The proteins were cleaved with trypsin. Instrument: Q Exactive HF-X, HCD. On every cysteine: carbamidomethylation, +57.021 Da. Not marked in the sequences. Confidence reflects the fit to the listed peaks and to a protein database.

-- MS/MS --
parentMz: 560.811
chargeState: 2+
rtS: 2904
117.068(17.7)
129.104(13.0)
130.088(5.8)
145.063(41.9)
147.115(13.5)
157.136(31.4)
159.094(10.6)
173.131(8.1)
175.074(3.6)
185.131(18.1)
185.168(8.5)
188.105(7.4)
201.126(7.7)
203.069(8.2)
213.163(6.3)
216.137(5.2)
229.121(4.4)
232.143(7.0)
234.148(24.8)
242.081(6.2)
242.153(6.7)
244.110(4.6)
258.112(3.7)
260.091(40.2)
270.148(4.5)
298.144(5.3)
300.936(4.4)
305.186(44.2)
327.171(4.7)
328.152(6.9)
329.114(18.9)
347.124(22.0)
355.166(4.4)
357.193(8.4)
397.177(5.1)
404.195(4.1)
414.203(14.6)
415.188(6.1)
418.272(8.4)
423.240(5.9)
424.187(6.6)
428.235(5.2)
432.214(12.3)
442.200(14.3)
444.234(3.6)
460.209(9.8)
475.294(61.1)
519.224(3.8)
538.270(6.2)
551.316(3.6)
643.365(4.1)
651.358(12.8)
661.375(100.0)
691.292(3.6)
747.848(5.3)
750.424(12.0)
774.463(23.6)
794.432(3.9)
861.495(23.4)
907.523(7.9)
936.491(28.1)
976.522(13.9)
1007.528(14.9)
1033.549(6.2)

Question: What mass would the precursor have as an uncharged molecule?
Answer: Mass (neutral) 1119.607 Da, computed as (m/z − 1.00728) × 2.

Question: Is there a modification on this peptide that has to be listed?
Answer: Negative.

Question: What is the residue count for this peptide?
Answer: Peptide length = 10 residues.

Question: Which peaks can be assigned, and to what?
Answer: 157.136 -> a_2; 936.491 -> y_8; 185.131 -> b_2; 1007.528 -> y_9; 651.358 -> y_5; 750.424 -> y_6; 242.153 -> b_3; 538.270 -> y_4; 423.240 -> y_3

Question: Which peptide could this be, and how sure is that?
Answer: IAGEVLDTFR, 0.99
Likely also present: SGDSLWGIASK, 2+, precursor 560.79. Ions: 145.063 -> b_2; 147.115 -> y_1; 234.148 -> y_2; 260.091 -> b_3; 305.186 -> y_3; 347.124 -> b_4; 418.272 -> y_4; 460.209 -> b_5; 475.294 -> y_5; 661.375 -> y_6; 774.463 -> y_7; 861.495 -> y_8; 976.522 -> y_9; 1033.549 -> y_10